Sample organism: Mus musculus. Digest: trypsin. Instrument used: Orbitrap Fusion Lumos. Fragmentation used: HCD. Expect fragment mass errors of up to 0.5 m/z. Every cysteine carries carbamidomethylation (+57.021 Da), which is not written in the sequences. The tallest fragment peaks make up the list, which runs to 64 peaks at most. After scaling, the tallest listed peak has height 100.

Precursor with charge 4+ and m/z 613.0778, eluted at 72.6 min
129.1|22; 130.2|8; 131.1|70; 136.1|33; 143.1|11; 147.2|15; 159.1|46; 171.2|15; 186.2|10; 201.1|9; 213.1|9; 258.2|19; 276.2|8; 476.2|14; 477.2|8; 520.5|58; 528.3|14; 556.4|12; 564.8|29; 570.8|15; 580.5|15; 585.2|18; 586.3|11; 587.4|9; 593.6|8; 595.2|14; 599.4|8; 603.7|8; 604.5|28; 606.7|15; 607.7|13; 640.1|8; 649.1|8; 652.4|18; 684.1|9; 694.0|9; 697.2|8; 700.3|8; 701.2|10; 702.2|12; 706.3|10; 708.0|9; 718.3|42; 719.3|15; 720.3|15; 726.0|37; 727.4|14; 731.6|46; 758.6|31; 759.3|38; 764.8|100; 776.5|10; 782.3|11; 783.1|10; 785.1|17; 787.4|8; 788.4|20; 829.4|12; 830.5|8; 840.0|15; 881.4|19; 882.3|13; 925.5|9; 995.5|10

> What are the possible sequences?
SAVAASLKDKEILQNYNQSLEK (confidence 99%)

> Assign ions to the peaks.
- y1 +K, 147.2
- y2 +E, 276.2
- y4 +SL, 476.2
- y6 +NQ, 718.3
- y7 +Y, 881.4
- y8 +N, 995.5
- y15++, 925.5
- y19+++, 731.6
- y20+++ +V, 764.8
- b2 +SA, 159.1
- b3 +V, 258.2
- b15++, 785.1
- y1-H2O, 129.1
- y16-H2O+++, 649.1
- a2, 131.1
- imm. Y, 136.1
- y6 13C, 719.3
- y7 13C, 882.3

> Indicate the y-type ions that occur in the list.
y1, y2, y4, y6, y7, y8, y15, y19 and y20.

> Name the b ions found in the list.
b2, b3 and b15.